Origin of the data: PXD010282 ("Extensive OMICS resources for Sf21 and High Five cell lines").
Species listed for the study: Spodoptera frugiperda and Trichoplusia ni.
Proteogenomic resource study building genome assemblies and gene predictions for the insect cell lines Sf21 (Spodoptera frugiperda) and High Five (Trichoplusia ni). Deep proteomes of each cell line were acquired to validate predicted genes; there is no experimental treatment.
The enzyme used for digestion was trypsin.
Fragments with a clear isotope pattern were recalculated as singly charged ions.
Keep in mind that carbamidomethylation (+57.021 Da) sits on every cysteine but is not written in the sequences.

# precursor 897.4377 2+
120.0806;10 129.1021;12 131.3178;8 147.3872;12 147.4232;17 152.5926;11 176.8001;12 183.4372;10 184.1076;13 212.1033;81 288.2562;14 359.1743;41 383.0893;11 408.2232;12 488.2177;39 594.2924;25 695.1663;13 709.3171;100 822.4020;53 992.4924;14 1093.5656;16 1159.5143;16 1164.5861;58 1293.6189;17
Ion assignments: y3 = 408.22, y5 = 594.29, y6 = 709.32, y7 = 822.40, y9 = 992.49, y10 = 1093.57, y11 = 1164.59, y12 = 1293.62, y1-H2O = 129.10, internal PN-CO = 184.11, internal PN = 212.10, internal PNF = 359.17, internal PNFE = 488.22, imm. F = 120.08
Best match: AAPNFEATAVIN[+0.9840]GEFNK (confidence 0.99)
Modifications: deamidation on N12 | Mass error: -1.3 ppm | Intensity explained: 80% | Bonds covered: 8 of 16 | Taxon: Trichoplusia ni | Neutral mass: 1792.861 Da